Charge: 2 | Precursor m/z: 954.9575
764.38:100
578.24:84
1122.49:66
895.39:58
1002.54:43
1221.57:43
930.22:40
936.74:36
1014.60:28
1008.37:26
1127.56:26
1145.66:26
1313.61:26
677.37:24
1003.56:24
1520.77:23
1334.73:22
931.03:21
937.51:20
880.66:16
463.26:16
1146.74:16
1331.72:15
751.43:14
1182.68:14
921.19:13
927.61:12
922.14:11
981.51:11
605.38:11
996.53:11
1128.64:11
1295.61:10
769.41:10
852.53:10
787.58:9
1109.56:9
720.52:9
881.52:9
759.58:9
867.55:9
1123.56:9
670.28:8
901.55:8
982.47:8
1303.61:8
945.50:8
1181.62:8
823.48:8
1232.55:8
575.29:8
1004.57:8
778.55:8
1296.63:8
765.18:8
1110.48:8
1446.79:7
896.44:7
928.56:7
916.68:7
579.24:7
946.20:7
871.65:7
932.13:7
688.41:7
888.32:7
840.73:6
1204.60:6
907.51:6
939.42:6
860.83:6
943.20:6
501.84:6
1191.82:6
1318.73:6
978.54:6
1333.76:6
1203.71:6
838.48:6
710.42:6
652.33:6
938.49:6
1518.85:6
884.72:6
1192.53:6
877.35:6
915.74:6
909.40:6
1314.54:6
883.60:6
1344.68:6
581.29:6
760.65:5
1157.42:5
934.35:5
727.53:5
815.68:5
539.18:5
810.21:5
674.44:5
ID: TSTVGEIVNLMSVDC(+57.02)QR (prob. 99%)
PTMs: carbamidomethylation on C15
Chemical formula: C77H133N23O29S2
Calculated mass: 1907.9081 Da
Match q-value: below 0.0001
Measured neutral mass: 1907.900 Da
Stretches of unproven order: T1-V4, G5-E6, C15-R17
Labelled peaks:
463.26: y3+
575.29: b6+
578.24: y4+
579.24: y4+ iso1
677.37: y5+
688.41: b7+
764.38: y6+
769.41: b8-H2O+
787.58: b8+
877.35: y7-H2O+
895.39: y7+
896.44: y7+ iso1
901.55: b9+
996.53: b10-H2O+
1008.37: y8+
1014.60: b10+
1122.49: y9+
1123.56: y9+ iso1
1127.56: b11-H2O+
1145.66: b11+
1146.74: b11+ iso1
1221.57: y10+
1232.55: b12+
1331.72: b13+
1334.73: y11+
1446.79: b14+
1520.77: y13+

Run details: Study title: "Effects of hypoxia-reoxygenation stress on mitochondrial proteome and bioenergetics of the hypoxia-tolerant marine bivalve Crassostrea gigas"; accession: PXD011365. Source species: Magallana gigas. Experimental condition: material: gill mitochondria; extract: phosphoprotein-enriched mitochondrial proteins. The protease used was trypsin. Expect fragment mass errors of up to 0.5 m/z.